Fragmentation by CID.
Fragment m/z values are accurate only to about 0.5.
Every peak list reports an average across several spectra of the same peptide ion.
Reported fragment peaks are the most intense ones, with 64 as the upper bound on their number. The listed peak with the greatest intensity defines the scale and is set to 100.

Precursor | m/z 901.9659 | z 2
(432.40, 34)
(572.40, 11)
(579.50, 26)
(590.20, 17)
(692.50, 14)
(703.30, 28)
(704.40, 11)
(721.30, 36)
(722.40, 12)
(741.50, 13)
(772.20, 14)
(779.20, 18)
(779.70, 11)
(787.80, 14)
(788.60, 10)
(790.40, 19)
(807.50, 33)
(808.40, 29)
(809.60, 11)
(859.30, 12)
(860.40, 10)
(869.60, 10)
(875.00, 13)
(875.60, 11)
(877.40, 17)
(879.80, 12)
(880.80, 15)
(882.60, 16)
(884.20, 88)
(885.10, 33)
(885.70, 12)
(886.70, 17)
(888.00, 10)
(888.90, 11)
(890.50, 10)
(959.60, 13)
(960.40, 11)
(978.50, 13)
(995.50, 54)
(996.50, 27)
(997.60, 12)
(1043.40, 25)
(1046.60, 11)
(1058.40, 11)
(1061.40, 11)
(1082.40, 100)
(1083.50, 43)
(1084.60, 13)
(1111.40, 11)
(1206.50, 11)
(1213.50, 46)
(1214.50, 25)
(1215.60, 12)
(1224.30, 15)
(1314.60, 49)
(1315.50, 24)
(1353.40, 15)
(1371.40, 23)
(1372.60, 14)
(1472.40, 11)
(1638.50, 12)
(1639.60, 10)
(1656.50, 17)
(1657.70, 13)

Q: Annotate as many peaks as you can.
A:
* 432.40 = y4
* 579.50 = y5
* 692.50 = y6
* 807.50 = y7
* 995.50 = y9
* 1082.40 = y10
* 1213.50 = y11
* 1314.60 = y12
* 787.80 = y14^2
* 590.20 = b5
* 721.30 = b6
* 1111.40 = b10
* 1371.40 = b12
* 890.50 = y8-H2O
* 572.40 = b5-H2O
* 703.30 = b6-H2O
* 877.40 = b8-H2O
* 1206.50 = b11-H2O
* 790.40 = b7-H2O or y7-NH3
* 978.50 = b9-H2O or y9-NH3
* 704.40 = b6-H2O isotope
* 722.40 = b6 isotope
* 1083.50 = y10 isotope
* 1214.50 = y11 isotope
* 1315.50 = y12 isotope
* 1372.60 = b12 isotope

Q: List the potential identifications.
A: LDFLTMSSTDLFTALK
P(correct): 99%

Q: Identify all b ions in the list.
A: b5, b6, b10 and b12.

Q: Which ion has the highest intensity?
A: Ion: y10. m/z: 1082.40. Corresponds to the last 10 residues (SSTDLFTALK), charge 1+.

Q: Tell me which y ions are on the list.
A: y4, y5, y6, y7, y9, y10, y11, y12 and y14.

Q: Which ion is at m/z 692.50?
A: m/z 692.50 is assigned as y6, that is, the last 6 residues (LFTALK), charge 1+.